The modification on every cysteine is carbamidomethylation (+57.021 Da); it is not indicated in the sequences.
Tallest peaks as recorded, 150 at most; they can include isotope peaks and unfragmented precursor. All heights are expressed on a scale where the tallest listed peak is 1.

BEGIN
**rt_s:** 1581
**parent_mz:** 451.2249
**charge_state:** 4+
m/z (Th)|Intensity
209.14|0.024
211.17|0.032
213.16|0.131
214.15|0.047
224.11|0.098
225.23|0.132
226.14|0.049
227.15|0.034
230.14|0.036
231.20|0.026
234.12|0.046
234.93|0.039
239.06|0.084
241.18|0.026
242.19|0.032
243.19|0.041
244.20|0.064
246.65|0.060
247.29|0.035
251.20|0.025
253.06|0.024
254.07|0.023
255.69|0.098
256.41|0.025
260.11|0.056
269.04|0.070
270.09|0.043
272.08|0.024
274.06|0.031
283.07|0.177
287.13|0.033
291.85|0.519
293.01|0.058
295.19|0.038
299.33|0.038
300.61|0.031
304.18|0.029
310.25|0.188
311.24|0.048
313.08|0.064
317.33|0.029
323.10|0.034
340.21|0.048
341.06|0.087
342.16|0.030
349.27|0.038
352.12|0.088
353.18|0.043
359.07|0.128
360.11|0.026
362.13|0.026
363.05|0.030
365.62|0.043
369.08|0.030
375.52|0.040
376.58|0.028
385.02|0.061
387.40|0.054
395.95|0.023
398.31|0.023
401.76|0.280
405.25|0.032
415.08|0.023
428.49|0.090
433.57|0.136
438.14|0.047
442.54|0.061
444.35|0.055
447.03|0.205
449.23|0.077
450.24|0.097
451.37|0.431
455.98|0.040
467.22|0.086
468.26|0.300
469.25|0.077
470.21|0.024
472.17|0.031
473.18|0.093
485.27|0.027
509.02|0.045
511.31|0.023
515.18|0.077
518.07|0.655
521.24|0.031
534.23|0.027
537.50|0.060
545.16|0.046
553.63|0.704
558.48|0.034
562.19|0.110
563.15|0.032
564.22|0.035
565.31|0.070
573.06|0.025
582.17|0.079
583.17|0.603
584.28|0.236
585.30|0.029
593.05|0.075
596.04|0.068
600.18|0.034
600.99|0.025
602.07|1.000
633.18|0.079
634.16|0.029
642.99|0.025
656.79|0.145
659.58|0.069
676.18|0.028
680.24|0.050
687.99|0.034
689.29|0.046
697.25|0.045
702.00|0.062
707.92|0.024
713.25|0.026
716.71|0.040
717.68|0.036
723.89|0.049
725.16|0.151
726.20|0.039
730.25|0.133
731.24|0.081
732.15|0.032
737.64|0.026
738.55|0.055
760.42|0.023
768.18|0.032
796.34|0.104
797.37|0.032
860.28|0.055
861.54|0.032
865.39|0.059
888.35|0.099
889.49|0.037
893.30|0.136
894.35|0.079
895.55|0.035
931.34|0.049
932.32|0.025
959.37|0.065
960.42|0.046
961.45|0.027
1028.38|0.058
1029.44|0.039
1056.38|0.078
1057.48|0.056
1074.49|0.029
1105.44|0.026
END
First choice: QIKDDPAFREEYYK
Estimated probability: 99%
Error: +1.2 ppm; Matched intensity: 33%; Cleavages seen: 7 of 13; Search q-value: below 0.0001; From protein: Tryptophan synthase beta chain (trpB, P07600); Order not shown by the fragments: Q1-I2, K3-D4, F8-E11, Y13-K14
Interpreted peaks: 602.07: y(9)²⁺ or y(4), 553.63: y(8)²⁺, 518.07: y(7)²⁺, 468.26: b(4)-NH3, 401.76: y(9)³⁺, 447.03: p-H2O⁴⁺, 310.25: y(2), 656.79: b(11)-NH3²⁺ or b(11)-H2O²⁺, 225.23: b(2)-NH3, 224.11: b(2)-H2O, 473.18: y(3), 352.12: b(3)-H2O or b(9)-H2O³⁺, 467.22: b(4)-H2O, 469.25: b(4)-NH3+i, 242.19: b(2), 485.27: b(4), 1105.44: y(8)

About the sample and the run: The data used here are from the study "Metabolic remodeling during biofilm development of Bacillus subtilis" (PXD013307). The sample was sourced from Bacillus subtilis subsp. subtilis NCIB 3610 = ATCC 6051 = DSM 10. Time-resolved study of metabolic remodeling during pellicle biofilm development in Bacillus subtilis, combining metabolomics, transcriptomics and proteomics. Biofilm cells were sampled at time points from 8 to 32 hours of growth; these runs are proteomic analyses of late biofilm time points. Recorded for this sample: strain: NCIB 3610; material: pellicle biofilm cells; time: 32 h. The protein sample was treated with trypsin for digestion. Ions fragmented via HCD. MS2 resolution: low (0.5 m/z tolerance).